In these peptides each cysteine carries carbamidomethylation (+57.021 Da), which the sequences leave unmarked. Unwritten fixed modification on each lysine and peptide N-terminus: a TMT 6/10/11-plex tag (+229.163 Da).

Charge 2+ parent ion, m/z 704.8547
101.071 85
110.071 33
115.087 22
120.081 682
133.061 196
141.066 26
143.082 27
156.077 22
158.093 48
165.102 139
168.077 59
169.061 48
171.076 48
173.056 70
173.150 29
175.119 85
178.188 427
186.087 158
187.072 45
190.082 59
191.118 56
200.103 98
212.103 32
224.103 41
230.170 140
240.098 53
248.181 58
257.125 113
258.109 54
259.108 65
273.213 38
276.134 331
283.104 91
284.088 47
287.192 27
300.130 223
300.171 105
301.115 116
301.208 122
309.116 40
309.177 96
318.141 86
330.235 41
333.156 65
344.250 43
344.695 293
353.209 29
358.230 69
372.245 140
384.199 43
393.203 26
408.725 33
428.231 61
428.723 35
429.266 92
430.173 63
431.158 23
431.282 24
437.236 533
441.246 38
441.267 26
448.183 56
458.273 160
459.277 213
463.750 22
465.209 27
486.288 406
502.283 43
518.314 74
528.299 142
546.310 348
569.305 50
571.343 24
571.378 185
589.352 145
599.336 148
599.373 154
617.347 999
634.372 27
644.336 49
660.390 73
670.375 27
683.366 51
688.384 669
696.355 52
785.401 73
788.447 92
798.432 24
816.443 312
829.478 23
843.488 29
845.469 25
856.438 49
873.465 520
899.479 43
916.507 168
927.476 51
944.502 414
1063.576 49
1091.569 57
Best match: AASSAAQGAFQGN
How sure: 0.99
Close rivals: none in contention
Formula: C56[13C]4H94N17[15N]O21 | Error: +0.2 ppm | Explained intensity: 63% | Cleavages seen: 12 of 12 | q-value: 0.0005 | Precursor neutral mass: 1407.695 Da | Residues the ladder does not order: none
Marked peaks: 133.061 (y1), 190.082 (y2), 318.141 (y3), 465.209 (y4), 301.208 (b1), 372.245 (b2), 459.277 (b3), 546.310 (b4), 617.347 (b5), 688.384 (b6), 816.443 (b7), 873.465 (b8), 944.502 (b9), 1091.569 (b10), 173.056 (y2-NH3), 300.130 (y3-H2O), 301.115 (y3-NH3), 448.183 (y4-NH3), 441.267 (b3-H2O), 528.299 (b4-H2O), 599.336 (b5-H2O), 670.375 (b6-H2O), 798.432 (b7-H2O), 856.438 (b8-NH3), 927.476 (b9-NH3), 273.213 (a1), 344.250 (a2), 431.282 (a3), 518.314 (a4), 589.352 (a5), 660.390 (a6), 788.447 (a7), 845.469 (a8), 916.507 (a9), 1063.576 (a10), 115.087 (internal AA-CO), 143.082 (internal AA), 158.093 (internal QG-CO), 186.087 (internal QG), 200.103 (internal AQ), 257.125 (internal AQG), 276.134 (internal FQ), 333.156 (internal FQG), 101.071 (imm Q), 120.081 (imm F), 230.170 (whole tag)

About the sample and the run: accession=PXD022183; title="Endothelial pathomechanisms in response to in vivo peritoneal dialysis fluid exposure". Biological source: Homo sapiens. The protease here was trypsin. These are HCD spectra acquired on Q Exactive.